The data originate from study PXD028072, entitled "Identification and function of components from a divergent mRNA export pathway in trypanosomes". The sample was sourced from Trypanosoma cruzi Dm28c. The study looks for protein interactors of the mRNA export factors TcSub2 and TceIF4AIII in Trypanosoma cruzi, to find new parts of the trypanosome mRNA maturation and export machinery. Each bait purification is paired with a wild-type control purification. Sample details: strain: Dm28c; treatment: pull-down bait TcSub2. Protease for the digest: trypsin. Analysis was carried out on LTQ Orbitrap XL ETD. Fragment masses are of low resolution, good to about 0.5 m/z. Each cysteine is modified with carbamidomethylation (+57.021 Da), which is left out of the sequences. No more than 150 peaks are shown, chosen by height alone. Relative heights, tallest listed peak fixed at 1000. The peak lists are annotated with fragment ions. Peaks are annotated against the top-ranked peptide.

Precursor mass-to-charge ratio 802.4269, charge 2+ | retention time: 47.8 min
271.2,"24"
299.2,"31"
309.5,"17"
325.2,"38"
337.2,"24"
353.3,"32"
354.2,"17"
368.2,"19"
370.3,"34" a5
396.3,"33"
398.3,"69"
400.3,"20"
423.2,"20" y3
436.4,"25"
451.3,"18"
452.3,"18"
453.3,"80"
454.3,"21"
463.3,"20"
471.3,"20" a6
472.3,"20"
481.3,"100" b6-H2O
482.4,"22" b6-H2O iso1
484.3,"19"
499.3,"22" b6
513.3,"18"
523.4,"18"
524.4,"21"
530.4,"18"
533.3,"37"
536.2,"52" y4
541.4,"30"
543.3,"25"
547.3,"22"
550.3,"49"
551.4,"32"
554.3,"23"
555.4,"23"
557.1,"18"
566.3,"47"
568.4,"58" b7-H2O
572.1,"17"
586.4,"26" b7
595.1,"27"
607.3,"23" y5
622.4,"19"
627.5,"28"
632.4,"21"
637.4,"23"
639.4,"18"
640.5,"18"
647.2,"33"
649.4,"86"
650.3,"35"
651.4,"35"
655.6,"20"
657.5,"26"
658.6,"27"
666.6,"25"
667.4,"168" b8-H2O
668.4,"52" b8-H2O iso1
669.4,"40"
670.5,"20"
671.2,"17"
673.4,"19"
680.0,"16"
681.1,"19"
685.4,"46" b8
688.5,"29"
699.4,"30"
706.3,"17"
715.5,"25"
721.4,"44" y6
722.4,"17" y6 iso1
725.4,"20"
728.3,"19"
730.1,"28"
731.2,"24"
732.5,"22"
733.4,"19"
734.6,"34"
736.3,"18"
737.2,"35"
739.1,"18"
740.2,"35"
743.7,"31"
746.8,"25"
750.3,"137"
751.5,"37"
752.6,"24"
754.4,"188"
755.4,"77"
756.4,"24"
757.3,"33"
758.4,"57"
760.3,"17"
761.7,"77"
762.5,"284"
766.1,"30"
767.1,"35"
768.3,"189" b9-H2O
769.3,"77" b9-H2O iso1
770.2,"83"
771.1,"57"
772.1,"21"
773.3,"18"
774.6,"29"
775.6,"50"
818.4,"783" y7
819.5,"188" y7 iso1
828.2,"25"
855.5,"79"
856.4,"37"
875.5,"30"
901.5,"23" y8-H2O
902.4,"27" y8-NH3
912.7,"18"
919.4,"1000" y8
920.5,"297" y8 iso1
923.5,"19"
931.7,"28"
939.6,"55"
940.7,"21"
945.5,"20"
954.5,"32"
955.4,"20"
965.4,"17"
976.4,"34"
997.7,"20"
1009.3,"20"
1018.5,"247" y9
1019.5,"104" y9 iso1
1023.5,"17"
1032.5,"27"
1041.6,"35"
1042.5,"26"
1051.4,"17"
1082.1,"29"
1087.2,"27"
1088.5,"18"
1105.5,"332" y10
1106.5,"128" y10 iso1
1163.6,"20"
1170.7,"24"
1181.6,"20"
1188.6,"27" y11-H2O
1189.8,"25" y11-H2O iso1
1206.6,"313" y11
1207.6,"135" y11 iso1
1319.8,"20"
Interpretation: VGAGLTSVTPNALM[+15.9949]TR
Chance of being right: 99%
Calculated monoisotopic mass: 1602.8399 Da
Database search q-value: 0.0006
From protein: Pyrroline-5-carboxylate reductase (TCDM_02525, V5BVR2)
Taxon: Trypanosoma cruzi
Observed mass: 1602.839 Da